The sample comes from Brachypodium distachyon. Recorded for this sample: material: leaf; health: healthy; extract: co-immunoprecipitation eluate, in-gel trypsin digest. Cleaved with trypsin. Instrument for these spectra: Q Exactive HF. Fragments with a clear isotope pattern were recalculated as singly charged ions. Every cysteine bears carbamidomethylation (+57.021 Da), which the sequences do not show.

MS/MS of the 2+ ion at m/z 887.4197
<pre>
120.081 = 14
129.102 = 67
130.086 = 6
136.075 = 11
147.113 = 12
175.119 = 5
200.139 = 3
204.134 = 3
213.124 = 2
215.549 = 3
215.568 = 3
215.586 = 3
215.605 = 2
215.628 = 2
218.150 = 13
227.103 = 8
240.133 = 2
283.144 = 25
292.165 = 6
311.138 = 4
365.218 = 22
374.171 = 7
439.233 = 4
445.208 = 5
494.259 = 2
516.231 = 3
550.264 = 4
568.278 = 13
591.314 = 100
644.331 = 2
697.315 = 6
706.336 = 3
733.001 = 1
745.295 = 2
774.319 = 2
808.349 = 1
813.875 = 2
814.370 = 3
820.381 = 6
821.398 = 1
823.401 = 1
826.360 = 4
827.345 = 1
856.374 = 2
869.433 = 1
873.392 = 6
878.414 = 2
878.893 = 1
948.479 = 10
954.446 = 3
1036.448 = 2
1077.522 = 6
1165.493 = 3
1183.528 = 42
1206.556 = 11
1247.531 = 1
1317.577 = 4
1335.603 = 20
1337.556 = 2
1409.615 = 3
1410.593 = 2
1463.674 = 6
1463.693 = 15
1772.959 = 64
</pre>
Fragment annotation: 147.113 [y1], 218.150 [y2], 365.218 [y3], 494.259 [y4], 591.314 [y5], 706.336 [y6], 820.381 [y7], 948.479 [y8], 1077.522 [y9], 1206.556 [y10], 1335.603 [y11], 1463.693 [y12], 813.875 [y13 2+], 311.138 [b2], 439.233 [b3], 568.278 [b4], 697.315 [b5], 826.360 [b6], 954.446 [b7], 1183.528 [b9], 1409.615 [b11], 814.370 [b13 2+], 129.102 [y1-H2O], 130.086 [y1-NH3], 200.139 [y2-H2O], 1317.577 [y11-H2O], 550.264 [b4-H2O], 808.349 [b6-H2O], 1165.493 [b9-H2O], 283.144 [a2], 878.414 [p-H2O 2+], 878.893 [p-NH3 2+], 227.103 [int(PE)], 292.165 [int(YK)], 374.171 [int(PEF)], 445.208 [int(PEFA)], 516.231 [int(KEEE)], 120.081 [imm(F)], 136.075 [imm(Y)]
Best match: FYKEEEKNDPEFAK
Confidence in the match: 0.99
Close rivals: n/a
Chemical formula: C81H116N18O27
Precursor error: -0.5 ppm
Backbone bonds with an ion: 13 of 13
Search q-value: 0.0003
Protein match: Phosphoglycerate kinase (LOC100822858, A0A0Q3F230)
Location: 123-136
Taxon: Brachypodium distachyon
Observed mass: 1772.825 Da